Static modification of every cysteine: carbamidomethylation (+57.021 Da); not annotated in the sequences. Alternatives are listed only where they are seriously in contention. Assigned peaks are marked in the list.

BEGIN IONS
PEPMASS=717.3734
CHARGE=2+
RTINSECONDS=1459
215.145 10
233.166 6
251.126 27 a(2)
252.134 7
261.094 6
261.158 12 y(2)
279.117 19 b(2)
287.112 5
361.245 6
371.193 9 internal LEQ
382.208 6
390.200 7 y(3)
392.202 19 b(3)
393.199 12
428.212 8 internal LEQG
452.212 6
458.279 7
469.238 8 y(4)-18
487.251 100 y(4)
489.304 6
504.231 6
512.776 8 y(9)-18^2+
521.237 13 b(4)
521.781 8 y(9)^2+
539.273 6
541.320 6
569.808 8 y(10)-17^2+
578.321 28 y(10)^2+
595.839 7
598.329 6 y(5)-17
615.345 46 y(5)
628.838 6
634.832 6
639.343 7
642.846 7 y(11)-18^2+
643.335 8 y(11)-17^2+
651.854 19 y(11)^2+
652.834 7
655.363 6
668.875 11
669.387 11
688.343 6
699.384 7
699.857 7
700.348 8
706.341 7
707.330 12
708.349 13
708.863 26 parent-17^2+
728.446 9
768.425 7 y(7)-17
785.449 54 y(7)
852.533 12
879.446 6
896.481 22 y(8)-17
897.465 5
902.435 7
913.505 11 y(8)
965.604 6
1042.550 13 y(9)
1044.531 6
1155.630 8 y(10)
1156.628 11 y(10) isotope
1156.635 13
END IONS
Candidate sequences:
* MFLEQGIKPENK (very high, 99%)
Calculated mass: 1432.7384 Da
Precursor mass error: -4.3 ppm
Cleavages seen: 9 of 11
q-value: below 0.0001

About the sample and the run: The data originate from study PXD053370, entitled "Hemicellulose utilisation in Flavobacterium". Sample origin: Flavobacterium sp. F52. Experimental condition: strain: DSM2064 (UW101); material: whole cells; medium: minimal A medium with xyloglucan. Protease for the digest: trypsin. Instrument: Orbitrap Fusion.